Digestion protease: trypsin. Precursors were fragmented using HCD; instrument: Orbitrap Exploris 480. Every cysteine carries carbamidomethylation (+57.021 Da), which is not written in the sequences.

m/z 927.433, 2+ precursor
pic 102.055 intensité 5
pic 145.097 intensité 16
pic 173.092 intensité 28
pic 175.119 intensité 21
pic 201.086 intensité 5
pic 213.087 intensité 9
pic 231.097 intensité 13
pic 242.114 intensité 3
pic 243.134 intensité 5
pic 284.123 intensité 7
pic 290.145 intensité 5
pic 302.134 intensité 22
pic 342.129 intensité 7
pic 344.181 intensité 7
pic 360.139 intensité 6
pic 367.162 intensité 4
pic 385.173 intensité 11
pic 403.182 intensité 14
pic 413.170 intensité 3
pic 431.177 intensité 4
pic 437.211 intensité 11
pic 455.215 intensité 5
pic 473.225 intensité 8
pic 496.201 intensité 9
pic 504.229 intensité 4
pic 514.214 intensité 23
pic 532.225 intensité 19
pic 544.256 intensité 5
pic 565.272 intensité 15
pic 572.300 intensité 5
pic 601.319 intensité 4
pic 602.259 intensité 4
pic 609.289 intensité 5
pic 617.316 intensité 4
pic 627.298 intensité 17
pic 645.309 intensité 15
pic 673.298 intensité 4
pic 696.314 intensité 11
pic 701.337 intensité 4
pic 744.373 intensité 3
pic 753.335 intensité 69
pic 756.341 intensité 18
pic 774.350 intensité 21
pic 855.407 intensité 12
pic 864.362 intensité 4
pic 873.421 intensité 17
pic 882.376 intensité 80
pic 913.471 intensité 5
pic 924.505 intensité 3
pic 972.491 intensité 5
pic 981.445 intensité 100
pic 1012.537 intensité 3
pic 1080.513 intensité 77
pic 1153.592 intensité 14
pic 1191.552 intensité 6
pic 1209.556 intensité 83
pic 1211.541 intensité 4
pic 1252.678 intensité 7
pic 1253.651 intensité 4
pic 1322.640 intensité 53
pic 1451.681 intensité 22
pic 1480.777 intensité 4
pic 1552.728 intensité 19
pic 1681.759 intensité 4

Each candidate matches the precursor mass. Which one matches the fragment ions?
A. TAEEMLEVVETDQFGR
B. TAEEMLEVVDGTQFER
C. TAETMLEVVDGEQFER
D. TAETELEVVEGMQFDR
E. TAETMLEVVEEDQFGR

Selected: D, TAETELEVVEGMQFDR.

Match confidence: confident, 99%
Assigned peaks: 102.055 (Imm-E), 145.097 (a2+), 173.092 (b2+), 175.119 (y1+), 201.086 (int(AE)), 213.087 (int(ET-H2O)), 231.097 (int(ET)), 243.134 (int(EL)), 284.123 (b3-H2O+), 290.145 (y2+), 302.134 (b3+), 342.129 (int(ETE-H2O)), 344.181 (int(TEL)), 360.139 (int(ETE)), 385.173 (b4-H2O+), 403.182 (b4+), 431.177 (int(AETE)), 437.211 (y3+), 473.225 (int(ETEL)), 504.229 (a5+), 514.214 (b5-H2O+), 532.225 (b5+), 565.272 (y4+), 617.316 (a6+), 627.298 (b6-H2O+), 645.309 (b6+), 696.314 (y5+), 753.335 (y6+), 756.341 (b7-H2O+), 774.350 (b7+), 855.407 (b8-H2O+), 864.362 (y7-H2O+), 873.421 (b8+), 882.376 (y7+), 972.491 (b9+), 981.445 (y8+), 1080.513 (y9+), 1191.552 (y10-H2O+), 1209.556 (y10+), 1322.640 (y11+), 1451.681 (y12+), 1552.728 (y13+), 1681.759 (y14+)